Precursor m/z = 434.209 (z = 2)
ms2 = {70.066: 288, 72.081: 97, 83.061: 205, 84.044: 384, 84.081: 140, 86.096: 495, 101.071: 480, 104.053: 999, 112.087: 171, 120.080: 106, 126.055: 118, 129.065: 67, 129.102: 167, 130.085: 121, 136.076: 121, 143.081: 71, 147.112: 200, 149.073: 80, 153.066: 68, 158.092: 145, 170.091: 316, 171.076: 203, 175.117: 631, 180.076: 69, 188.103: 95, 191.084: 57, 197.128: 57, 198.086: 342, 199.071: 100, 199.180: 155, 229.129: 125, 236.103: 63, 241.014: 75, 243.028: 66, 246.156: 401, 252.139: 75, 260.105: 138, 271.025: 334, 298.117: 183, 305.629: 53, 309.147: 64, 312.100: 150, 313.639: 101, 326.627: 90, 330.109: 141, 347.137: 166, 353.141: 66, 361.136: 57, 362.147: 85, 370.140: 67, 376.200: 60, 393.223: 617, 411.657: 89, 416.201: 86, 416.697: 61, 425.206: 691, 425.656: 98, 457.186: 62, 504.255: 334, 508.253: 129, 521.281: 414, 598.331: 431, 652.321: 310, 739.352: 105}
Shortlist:
* QSMQFAR: 99%
Mods: none
Calculated monoisotopic mass: 866.4069 Da
Protein match: Ubiquitin domain-containing protein DSK2 (DSK2, P48510)
Peak identities:
y1: 175.117
y2: 246.156
y3: 393.223
y4: 521.281
y5: 652.321
y6: 739.352
b3: 347.137
y1-NH3: 158.092
y2-NH3: 229.129
y3-NH3: 376.200
y4-NH3: 504.255
b2-H2O: 198.086
b2-NH3: 199.071
b3-NH3: 330.109
b4-H2O: 457.186
a1: 101.071
a2: 188.103
parent-H2O++: 425.206
internal-MQ: 260.105
imm. Q-NH3: 84.044
imm. M: 104.053
imm. R-NH3: 112.087
imm. F: 120.080

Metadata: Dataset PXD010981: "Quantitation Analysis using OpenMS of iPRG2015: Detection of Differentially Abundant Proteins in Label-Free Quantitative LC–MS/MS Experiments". Sample organism: Saccharomyces cerevisiae. Proteins were subjected to digestion with trypsin. The peptide ions were fragmented by HCD; the mass spectrometer was Q Exactive.